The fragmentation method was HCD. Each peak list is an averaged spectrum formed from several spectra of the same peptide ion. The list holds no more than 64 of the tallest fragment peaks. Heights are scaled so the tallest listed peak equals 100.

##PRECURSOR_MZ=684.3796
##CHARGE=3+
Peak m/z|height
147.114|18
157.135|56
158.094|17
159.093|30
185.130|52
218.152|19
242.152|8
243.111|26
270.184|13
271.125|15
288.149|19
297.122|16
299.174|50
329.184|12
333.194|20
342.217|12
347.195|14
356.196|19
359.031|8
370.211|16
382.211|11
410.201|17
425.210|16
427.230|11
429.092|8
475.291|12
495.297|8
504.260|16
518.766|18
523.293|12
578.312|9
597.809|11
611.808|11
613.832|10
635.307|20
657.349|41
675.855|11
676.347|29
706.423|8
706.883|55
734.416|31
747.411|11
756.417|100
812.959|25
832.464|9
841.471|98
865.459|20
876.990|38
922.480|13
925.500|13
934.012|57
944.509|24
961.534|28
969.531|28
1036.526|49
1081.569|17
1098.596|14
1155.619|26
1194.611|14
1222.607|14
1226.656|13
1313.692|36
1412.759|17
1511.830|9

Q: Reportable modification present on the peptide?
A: No, nothing to report.

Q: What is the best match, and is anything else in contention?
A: LANAGIVVSAGHSNATLKEAK
Conf.: high

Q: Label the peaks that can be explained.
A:
  147.114 y1
  157.135 a2
  185.130 b2
  218.152 y2
  242.152 AGI internal
  243.111 NAG internal
  270.184 GIV internal
  299.174 b3
  329.184 y3-H2O
  342.217 a4
  347.195 y3
  356.196 NAGI internal
  370.211 b4
  427.230 b5
  475.291 y4
  523.293 b6-NH3
  578.312 y11 2+
  613.832 y12 2+
  657.349 y13 2+
  706.883 y14 2+
  747.411 y15-H2O 2+
  756.417 y15 2+
  812.959 y16 2+
  832.464 y17-H2O 2+
  841.471 y17 2+
  876.990 y18 2+
  925.500 y19-NH3 2+
  934.012 y19 2+
  944.509 y9-NH3
  961.534 y9
  969.531 y20 2+
  1081.569 y10-NH3
  1098.596 y10
  1155.619 y11
  1226.656 y12
  1313.692 y13
  1412.759 y14
  1511.830 y15

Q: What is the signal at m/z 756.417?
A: m/z 756.417 = y15 2+; the last 15 residues (VVSAGHSNATLKEAK), charge 2+.

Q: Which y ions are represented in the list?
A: y1, y2, y3, y4, y9, y10, y11, y12, y13, y14, y15, y16, y17, y18, y19 and y20.